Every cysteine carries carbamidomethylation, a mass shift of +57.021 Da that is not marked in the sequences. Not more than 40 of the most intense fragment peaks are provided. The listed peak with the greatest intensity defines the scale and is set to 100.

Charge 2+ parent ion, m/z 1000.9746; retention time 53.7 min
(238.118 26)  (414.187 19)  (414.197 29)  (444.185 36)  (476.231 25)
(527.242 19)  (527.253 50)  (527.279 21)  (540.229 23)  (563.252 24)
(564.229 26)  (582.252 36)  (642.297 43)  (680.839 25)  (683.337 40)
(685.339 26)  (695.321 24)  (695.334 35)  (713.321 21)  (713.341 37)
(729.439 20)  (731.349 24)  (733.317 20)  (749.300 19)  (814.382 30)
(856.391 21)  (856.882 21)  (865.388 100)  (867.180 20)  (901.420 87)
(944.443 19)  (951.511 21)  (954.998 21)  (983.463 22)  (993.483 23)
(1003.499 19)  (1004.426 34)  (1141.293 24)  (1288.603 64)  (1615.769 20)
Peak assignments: y4 at 527.253 | y6 +GV at 683.337 | y7 +M at 814.382 | y11 at 1288.603 | y16^2 at 865.388 | y18^2 +SA at 944.443 | b6 at 527.279 | b7 +D at 642.297 | b8 +A at 713.341 | y16-H2O^2 at 856.391 | y16-NH3^2 at 856.882 | b8-H2O at 695.334
Putative peptide: ISAPSADAPMFVMGVNHEK
Estimated probability: 0.90
Chemical formula: C87H137N23O27S2
Theoretical neutral mass: 1999.9496 Da
Share of listed intensity explained: 40%
Observed mass: 1999.935 Da
Peptide ends: one end was not made by the enzyme
Residues whose order the peaks leave open: S2-A3, P4-A6, P9-V12, G14-V15, N16-K19

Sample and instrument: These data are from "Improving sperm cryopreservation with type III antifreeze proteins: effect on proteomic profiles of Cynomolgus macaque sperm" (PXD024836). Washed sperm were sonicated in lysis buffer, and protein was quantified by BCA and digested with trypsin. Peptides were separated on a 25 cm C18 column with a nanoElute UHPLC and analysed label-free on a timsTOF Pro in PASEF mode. The sample: organism: Macaca fascicularis; material: sperm. enzyme=trypsin. Which instrument? timsTOF Pro.